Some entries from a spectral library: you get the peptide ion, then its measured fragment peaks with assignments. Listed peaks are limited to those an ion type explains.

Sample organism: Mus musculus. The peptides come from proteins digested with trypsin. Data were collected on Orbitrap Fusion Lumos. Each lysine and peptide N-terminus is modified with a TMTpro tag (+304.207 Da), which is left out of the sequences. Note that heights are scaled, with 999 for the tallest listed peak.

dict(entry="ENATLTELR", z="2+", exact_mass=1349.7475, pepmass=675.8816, x=np.array([158.092,175.119,197.128,215.139,231.097,271.176,287.133,288.203,305.214,326.171,344.181,400.219,406.262,417.244,434.257,501.266,518.292,548.299,591.342,619.337,631.376,692.391,702.373,720.384,732.425,803.461,815.456,833.467,900.479,916.504,917.502,934.513,1035.558,1045.546,1063.555]), ab=np.array([129,510,34,49,42,149,24,999,78,27,25,41,54,51,222,61,75,139,45,239,63,27,101,402,85,112,70,225,84,177,402,132,52,92,310]), assignment=["y1-NH3","y1","internal-TL-H2O","internal-TL","internal-TE","y2-NH3","internal-NAT","y2","whole tag","internal-LTE-H2O","internal-LTE","y3-NH3","a1","y3","b1","y4-NH3","y4","b2","a3","b3","y5","a4","b4-H2O","b4","y6","y7","b5-H2O","b5","y8-NH3","b6-H2O","y8","b6","a7","b7-H2O","b7"])
P(correct): 99%

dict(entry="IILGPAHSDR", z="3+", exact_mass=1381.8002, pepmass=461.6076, x=np.array([110.071,112.087,141.102,155.081,158.092,169.097,175.119,209.103,225.098,248.616,284.136,290.146,293.140,305.214,306.155,332.662,340.125,360.150,363.177,377.178,390.303,418.298,426.720,496.226,503.386,514.236,531.382,568.247,585.273,616.471,644.466,665.299,682.326,701.486,721.337,739.347,841.587,852.429,869.573,965.514]), ab=np.array([243,16,43,60,34,23,303,43,34,39,16,31,66,131,20,19,26,21,27,253,243,999,19,28,52,540,829,20,305,19,144,17,383,254,35,555,15,145,19,59]), assignment=["imm(H)","imm(R-NH3)","internal-PA-CO","internal-GP","y1-NH3","internal-PA","y1","internal-AH","internal-HS","y4-H2O²⁺","y5-H2O²⁺","y2","y5²⁺","whole tag","internal-PAH","y6-H2O²⁺","internal-HSD","y3-NH3","internal-GPAH","y3","a1","b1","y8²⁺","y4-H2O","a2","y4","b2","y5-NH3","y5","a3","b3","y6-NH3","y6","b4","y7-H2O","y7","a6","y8","b6","y9"])
P(correct): 99%

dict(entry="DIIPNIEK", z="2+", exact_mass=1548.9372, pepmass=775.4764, x=np.array([212.102,305.215,392.246,420.241,451.320,505.330,533.326,580.362,618.414,646.410,693.446,904.542,1017.622,1130.711]), ab=np.array([53,150,80,484,550,93,617,97,100,624,99,999,90,76]), assignment=["internal-PN","whole tag","a1","b1","y1","a2","b2","y2","a3","b3","y3","y5","y6","y7"])
P(correct): 99%

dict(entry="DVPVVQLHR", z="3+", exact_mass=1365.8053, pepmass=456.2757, x=np.array([110.071,158.092,169.133,175.119,197.128,228.134,251.150,294.167,295.151,305.214,312.177,379.208,408.235,420.241,425.262,491.314,519.309,535.309,553.320,616.362,635.361,652.388,687.434,715.429,734.429,751.455,814.497,848.508]), ab=np.array([77,18,65,177,40,28,26,12,64,18,77,15,27,551,143,101,999,57,279,85,40,395,67,198,20,110,25,58]), assignment=["imm(H)","y1-NH3","internal-VP-CO","y1","internal-VP","internal-VQ","internal-LH","y2-H2O","y2-NH3","whole tag","y2","internal-QLH","y3-NH3","b1","y3","a2","b2","y4-H2O","y4","b3","y5-NH3","y5","a4","b4","y6-NH3","y6","b5","y7"])
P(correct): 99%

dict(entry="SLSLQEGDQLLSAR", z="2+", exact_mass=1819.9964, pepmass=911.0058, x=np.array([158.092,175.119,229.129,242.150,246.156,301.114,305.214,316.161,333.188,364.252,392.246,429.246,430.157,446.272,477.336,487.320,505.330,559.356,564.367,574.351,592.363,669.405,677.451,687.415,705.447,785.422,802.439,833.505,859.463,962.548,988.505,1019.570,1116.563,1117.566,1134.596,1229.646,1262.654,1316.682,1429.761]), ab=np.array([67,288,46,55,65,55,123,79,114,74,388,39,61,82,64,35,220,71,33,61,292,78,38,999,199,48,36,192,273,115,81,38,72,177,151,71,51,106,39]), assignment=["y1-NH3","y1","y2-NH3","internal-LQ","y2","internal-GDQ","whole tag","y3-NH3","y3","a1","b1","y4-NH3","internal-QEGD","y4","a2","b2-H2O","b2","y5","a3","b3-H2O","b3","y6-H2O","a4","y6","b4","y7-NH3","y7","b5","y8","b6","y9","b7","y10","b8-NH3","b8","y11","b9","y12","y13"])
P(correct): 99%